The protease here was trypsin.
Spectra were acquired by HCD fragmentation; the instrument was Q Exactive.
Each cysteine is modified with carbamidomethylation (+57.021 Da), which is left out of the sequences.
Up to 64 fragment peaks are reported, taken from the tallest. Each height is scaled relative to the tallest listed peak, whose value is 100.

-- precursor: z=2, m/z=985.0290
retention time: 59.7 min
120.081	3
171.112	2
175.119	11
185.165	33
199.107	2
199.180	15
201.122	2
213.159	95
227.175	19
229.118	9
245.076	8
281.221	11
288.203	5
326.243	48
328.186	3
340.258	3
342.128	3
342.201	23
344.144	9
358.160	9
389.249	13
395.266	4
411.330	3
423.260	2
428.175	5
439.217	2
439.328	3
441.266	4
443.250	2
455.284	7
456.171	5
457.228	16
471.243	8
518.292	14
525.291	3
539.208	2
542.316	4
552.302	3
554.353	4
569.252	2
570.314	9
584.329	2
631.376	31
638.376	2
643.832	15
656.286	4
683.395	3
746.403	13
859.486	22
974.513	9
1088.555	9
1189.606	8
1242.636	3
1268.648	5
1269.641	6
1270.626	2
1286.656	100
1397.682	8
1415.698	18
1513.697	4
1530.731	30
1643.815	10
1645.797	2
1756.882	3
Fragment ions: y1 175.119 | y2 288.203 | y3 389.249 | y4 518.292 | y5 631.376 | y6 746.403 | y7 859.486 | y8 974.513 | y9 1088.555 | y10 1189.606 | y11 1286.656 | y11++ 643.832 | y12 1415.698 | y13 1530.731 | y14 1643.815 | y15 1756.882 | b2 213.159 | b3 326.243 | b4 439.328 | b5 554.353 | b6 683.395 | y11-H2O 1268.648 | y11-NH3 1269.641 | y12-H2O 1397.682 | y13-NH3 1513.697 | a2 185.165 | a4 411.330 | int PT-CO 171.112 | int PT 199.107 | int LL-CO 199.180 | int LD-CO 201.122 | int LL 227.175 | int LD 229.118 | int DE 245.076 | int LLL 340.258 | int DEP 342.128 | int LLD 342.201 | int DLD 344.144 | int LDE 358.160 | int PTND 428.175 | int LLLD 455.284 | int DLDI 457.228 | int LLDE 471.243 | int PTNDLD 656.286
Candidate sequences:
1) VLLLDEPTNDLDIETLR: 99%
Formula: C86H145N21O31 | Calculated monoisotopic mass: 1968.0415 Da | Precursor error: +1.0 ppm | Matched intensity: 91% | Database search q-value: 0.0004 | Observed mass: 1968.043 Da | Peptide ends: one end was not made by the enzyme | Order not fixed by the main ion series: V1-L2